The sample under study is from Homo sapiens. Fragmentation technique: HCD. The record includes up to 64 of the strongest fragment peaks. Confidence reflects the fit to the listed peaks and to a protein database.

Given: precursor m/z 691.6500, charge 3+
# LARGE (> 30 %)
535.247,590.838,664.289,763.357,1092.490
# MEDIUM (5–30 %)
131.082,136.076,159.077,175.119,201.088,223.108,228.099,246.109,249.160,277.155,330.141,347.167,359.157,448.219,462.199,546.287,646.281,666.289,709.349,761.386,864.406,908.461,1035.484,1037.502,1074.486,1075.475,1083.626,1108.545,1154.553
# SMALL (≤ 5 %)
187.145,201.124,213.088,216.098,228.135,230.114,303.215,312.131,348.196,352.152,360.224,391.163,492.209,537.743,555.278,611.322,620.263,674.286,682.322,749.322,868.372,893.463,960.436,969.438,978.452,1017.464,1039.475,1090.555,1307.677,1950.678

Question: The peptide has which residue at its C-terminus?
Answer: Arginine, i.e. R.

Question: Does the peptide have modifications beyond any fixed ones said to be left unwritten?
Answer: Modifications to report: none.

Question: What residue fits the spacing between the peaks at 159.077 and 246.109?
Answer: A difference of 87.032 is observed; it matches serine (S), residue mass 87.032.

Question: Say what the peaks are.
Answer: 131.082 = a2, 136.076 = Y immonium, 159.077 = b2, 175.119 = y1, 201.088 = int(AE), 201.124 = int(TV), 216.098 = y4-NH3++, 228.099 = b3-H2O, 228.135 = int(LGG), 230.114 = int(TGA), 246.109 = b3, 330.141 = y3-NH3, 347.167 = y3, 352.152 = int(SYT), 359.157 = int(TGAE), 391.163 = b4-H2O, 448.219 = y4, 492.209 = b5-H2O, 535.247 = y5, 537.743 = y11-H2O++, 620.263 = b7-H2O, 646.281 = y6-H2O, 664.289 = y6, 763.357 = y7, 864.406 = y8, 868.372 = b9, 960.436 = y9-H2O, 978.452 = y9, 1017.464 = y10-H2O, 1074.486 = y11-H2O, 1075.475 = y11-NH3, 1092.490 = y11

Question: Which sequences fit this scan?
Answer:
* SASYTGAETLGGNTVESTGDR: 99%

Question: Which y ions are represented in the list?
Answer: y1, y3, y4, y5, y6, y7, y8, y9 and y11.

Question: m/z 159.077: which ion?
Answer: m/z 159.077 is due to b2, that is, the first 2 residues (SA), charge 1+.

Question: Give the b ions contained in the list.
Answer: b2, b3 and b9.

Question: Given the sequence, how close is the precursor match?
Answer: m/z calculated: 691.6504. Resulting error: -0.6 ppm.